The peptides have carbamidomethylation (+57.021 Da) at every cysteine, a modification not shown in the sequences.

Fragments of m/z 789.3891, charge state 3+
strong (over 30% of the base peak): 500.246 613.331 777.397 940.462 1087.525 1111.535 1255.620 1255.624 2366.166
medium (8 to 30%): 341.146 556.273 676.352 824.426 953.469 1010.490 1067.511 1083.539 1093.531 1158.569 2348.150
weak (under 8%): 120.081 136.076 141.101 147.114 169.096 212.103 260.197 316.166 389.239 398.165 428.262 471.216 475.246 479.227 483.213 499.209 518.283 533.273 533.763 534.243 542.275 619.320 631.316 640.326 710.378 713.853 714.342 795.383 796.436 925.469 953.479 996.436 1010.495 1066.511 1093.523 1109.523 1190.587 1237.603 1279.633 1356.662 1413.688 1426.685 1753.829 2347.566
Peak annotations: 147.114 (y1), 260.197 (y2), 389.239 (y3), 518.283 (y4), 676.352 (y6), 777.397 (y7), 940.462 (y8), 1087.525 (y9), 1158.569 (y10), 1255.620 (y11), 1356.662 (y12), 1413.688 (y13), 1753.829 (y16), 500.246 (b4), 613.331 (b5), 710.378 (b6), 824.426 (b7), 953.469 (b8), 1010.490 (b9), 1111.535 (b10), 556.273 (b10^2), 1279.633 (b12), 1426.685 (b13), 713.853 (b13^2), 795.383 (b14^2), 1237.603 (y11-18), 1093.523 (b10-18), 1190.587 (b11-18), 631.316 (b12-18^2), 796.436 (a7), 925.469 (a8), 1083.539 (a10), 2366.166 (precursor), 141.101 (internal PA-28), 169.096 (internal PA), 212.103 (internal PN), 316.166 (internal PAF), 341.146 (internal PNE), 398.165 (internal PNEG), 479.227 (internal PAFY), 120.081 (imm(F)), 136.076 (imm(Y))
Sequence: RDLDLPNEGTPAFYTGTEELK
Assignment confidence: very high, 99%
Not ruled out: none in contention
PTMs: none; Chemical formula: C104H160N26O37; Precursor error: +0.7 ppm; Intensity explained: 80%

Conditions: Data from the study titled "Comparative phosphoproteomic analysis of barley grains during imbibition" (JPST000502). Conditions of this sample: organism: Hordeum vulgare; strain: Golden Promise; material: embryo; extract: phosphopeptide enrichment (HAMMOC, titania). Proteins were proteolysed with trypsin. Instrument for these spectra: TripleTOF 5600.